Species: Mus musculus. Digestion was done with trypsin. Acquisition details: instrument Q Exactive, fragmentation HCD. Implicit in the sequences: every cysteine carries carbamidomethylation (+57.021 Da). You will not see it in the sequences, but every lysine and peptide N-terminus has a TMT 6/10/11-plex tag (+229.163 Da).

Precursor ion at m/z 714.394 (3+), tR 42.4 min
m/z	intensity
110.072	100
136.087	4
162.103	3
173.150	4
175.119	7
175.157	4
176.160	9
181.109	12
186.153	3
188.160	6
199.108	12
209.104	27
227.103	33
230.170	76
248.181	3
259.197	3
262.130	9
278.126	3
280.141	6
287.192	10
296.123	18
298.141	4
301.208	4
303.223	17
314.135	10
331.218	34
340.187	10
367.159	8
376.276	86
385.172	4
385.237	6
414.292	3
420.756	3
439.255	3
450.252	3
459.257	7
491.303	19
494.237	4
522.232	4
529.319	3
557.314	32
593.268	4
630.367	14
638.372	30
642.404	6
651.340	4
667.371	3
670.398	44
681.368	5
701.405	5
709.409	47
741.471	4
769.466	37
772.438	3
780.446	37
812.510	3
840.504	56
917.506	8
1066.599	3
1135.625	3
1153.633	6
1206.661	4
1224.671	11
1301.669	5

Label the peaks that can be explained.
y1 (376.28), y2 (491.30), y3 (638.37), y4 (709.41), y5 (780.45), y6 (917.51), y6^2 (459.26), y10 (1301.67), y10^2 (651.34), b1 (331.22), b3 (557.31), b4 (670.40), b5 (769.47), b6 (840.50), b8 (1066.60), b9 (1153.63), b10 (1224.67), b11^2 (681.37), y6-H2O^2 (450.25), b9-H2O (1135.63), b10-H2O (1206.66), a1 (303.22), a3 (529.32), a4 (642.40), a5 (741.47), a6 (812.51), internal AH-CO (181.11), internal PE-CO (199.11), internal AH (209.10), internal PE (227.10), internal AHA (280.14), internal PES-H2O (296.12), internal APE (298.14), internal PES (314.14), internal PEI (340.19), internal APES (385.17), internal PEIV (439.26), internal PESAH (522.23), internal PESAHA (593.27), imm H (110.07), intact tag (230.17)

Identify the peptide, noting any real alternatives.
TPEIVAPESAHAAFDK
Confidence: 99%